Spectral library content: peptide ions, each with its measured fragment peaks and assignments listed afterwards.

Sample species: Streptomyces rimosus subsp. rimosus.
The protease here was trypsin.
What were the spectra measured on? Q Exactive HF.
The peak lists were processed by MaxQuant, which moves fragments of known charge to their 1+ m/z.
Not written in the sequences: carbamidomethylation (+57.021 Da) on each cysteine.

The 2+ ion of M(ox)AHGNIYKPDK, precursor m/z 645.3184
(110.0719 70) = Imm-H | (129.1022 37) = y1-H2O | (130.0866 11) = y1-NH3 | (147.1132 23) = y1 | (175.1190 18) |
(191.0919 41) | (213.0877 9) = internal-PD | (231.0989 7) | (262.1403 17) = y2 | (292.1397 11) = b3-CH4SO |
(292.1691 9) | (338.1269 8) = b3-H2O | (341.1835 14) = y3-H2O | (356.1425 9) = b3 | (359.1934 100) = y3 |
(369.1724 14) | (373.2208 70) = y6-H2O(2+) | (386.1803 15) | (397.1635 12) | (459.4312 6) |
(487.2916 10) = y4 | (506.7338 11) | (515.2375 7) | (527.2055 12) = b5 | (549.2693 9) |
(571.8010 14) = y10(2+) | (581.2697 25) | (585.2763 10) | (636.2847 14) | (636.8023 7) = p-NH3(2+) |
(640.2909 18) = b6 | (739.3509 11) = b7-CH4SO | (840.4520 7) | (892.3988 27) | (934.4991 30) = y8 |
(1071.5557 56) = y9 | (1173.1816 7) | (1208.6161 17) | (1225.6302 72) | (1289.0814 7)
Estimated confidence: 0.99

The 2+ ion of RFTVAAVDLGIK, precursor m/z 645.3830
(101.0716 6) | (102.0556 5) | (110.0719 21) | (120.0813 13) = Imm-F | (129.1027 25) = y1-H2O |
(130.0867 16) = y1-NH3 | (136.0761 17) | (147.1131 31) = y1 | (173.1289 16) = internal-TV-CO | (175.1194 10) |
(201.1238 11) = internal-TV | (218.1506 4) | (260.1974 7) = y2 | (301.1877 5) | (317.2192 10) = y3 |
(430.3038 21) = y4 | (530.3012 10) | (629.3594 6) | (672.3318 8) | (715.4243 7) |
(744.3913 5) | (745.4343 6) = b7 | (835.3958 6) | (843.4330 6) = b8-NH3 | (850.4324 4) |
(860.4645 53) = b8 | (873.4349 7) | (891.4573 6) | (948.4818 9) | (973.5561 4) = b9 |
(987.4903 5) | (1005.5028 7) | (1027.5927 5) | (1030.5720 36) = b10 | (1085.5518 5) |
(1115.6635 13) = a11 | (1143.6556 9) = b11 | (1272.7394 6) | (1289.7621 100) = p | (1347.6343 14)
Estimated confidence: 0.99

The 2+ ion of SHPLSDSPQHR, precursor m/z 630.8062
(96.0480 1) | (106.0479 1) | (110.0719 3) = Imm-H | (129.1025 2) | (152.0822 3) |
(166.0614 5) | (167.0931 2) | (173.1294 10) = internal-LS-CO | (175.1191 5) = y1 | (179.0931 2) |
(183.1497 10) = internal-PL-CO | (191.0946 5) | (195.0876 4) | (195.2081 1) | (197.1037 13) = a2 |
(201.1232 3) = internal-LS | (207.0876 4) = b2-H2O | (208.0724 14) | (211.1448 3) = internal-PL | (225.0990 68) = b2 |
(226.1209 2) = internal-PQ | (263.1138 2) | (427.2444 1) | (460.7359 2) | (469.7379 4) |
(537.2895 3) = y4 | (587.2901 1) = y10(2+) | (613.3038 1) | (624.3226 24) = y5 | (713.3531 5) |
(739.3503 2) = y6 | (783.1976 1) | (786.4518 2) | (826.3787 16) = y7 | (939.4584 5) = y8 |
(955.4977 37) | (956.4866 6) | (1018.5001 1) = y9-H2O | (1019.4792 3) = y9-NH3 | (1036.5211 100) = y9
Estimated confidence: 0.99